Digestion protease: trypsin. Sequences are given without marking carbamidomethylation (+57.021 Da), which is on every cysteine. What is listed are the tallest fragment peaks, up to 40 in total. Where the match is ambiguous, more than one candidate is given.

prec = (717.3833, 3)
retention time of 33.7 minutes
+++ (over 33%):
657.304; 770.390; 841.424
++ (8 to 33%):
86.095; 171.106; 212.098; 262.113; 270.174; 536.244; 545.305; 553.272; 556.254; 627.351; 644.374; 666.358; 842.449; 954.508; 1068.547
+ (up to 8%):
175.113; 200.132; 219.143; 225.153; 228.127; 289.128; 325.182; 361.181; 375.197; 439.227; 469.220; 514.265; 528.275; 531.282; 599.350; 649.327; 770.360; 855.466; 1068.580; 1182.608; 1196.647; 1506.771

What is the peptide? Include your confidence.
#1 VAVFNLPNLNNLAITSYMR: almost certain

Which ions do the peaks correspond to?
y3 469.22
y4 556.25
y5 657.30
y6 770.39
y7 841.42
y8 954.51
y9 1068.55
y10 1182.61
y13 1506.77
b6 644.37
b8 855.47
b11 1196.65
y2-NH3 289.13
b5-NH3 514.27
b6-NH3 627.35
internal-NLPN 439.23
internal-PNLNN 553.27
internal-PNLNNL 666.36
immonium L/I 86.10

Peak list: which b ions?
b6, b8 and b11.

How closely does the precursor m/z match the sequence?
The calculated m/z is 717.3857, so the error is -3.4 ppm.

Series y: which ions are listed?
y3, y4, y5, y6, y7, y8, y9, y10 and y13.

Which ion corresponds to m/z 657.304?
m/z 657.304 = y5; the last 5 residues (TSYMR), charge 1+.